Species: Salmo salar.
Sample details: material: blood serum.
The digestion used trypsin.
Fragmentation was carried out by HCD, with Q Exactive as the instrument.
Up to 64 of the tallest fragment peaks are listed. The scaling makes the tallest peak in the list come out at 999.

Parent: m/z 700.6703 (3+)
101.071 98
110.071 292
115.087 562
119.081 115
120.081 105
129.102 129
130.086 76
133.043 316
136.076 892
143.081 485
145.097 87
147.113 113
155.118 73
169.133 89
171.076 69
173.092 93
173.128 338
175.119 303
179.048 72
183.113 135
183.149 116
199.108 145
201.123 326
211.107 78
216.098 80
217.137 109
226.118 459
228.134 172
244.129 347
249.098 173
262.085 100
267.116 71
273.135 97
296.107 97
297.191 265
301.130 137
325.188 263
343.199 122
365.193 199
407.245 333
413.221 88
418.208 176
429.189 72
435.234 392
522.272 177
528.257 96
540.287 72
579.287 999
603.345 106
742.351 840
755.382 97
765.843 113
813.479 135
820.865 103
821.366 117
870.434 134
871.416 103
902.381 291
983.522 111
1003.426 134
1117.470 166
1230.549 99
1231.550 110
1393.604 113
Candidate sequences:
1. AATVVQHYLNTC[+57.0215]YGSPYR - 0.99
PTMs: carbamidomethylation on C12
Precursor mass error: -0.2 ppm
Matched intensity: 78%
Cleavages seen: 14 of 17
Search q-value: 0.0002
Protein match: Latexin (LXN, B5X2I6)
Neutral mass: 2098.989 Da
Annotation:
101.071 Q immonium
110.071 H immonium
115.087 a2
133.043 C(cam) immonium
136.076 Y immonium
143.081 b2
145.097 int(AT-CO)
173.092 int(AT)
173.128 int(TV-CO)
175.119 y1
183.113 int(TV-H2O)
201.123 int(TV)
216.098 int(NT)
226.118 b3-H2O
228.134 int(VQ)
244.129 b3
262.085 int(TC[+57.0215])
273.135 int(HY-CO)
301.130 int(HY)
325.188 b4-H2O
343.199 b4
365.193 int(VQH)
418.208 y3-NH3
429.189 int(QHY)
435.234 y3
522.272 y4
528.257 int(VQHY)
540.287 b10-H2O++
579.287 y5
742.351 y6
765.843 y12++
820.865 y13-H2O++
821.366 y13-NH3++
902.381 y7
983.522 b9
1003.426 y8
1117.470 y9
1230.549 y10
1231.550 y10 M+1
1393.604 y11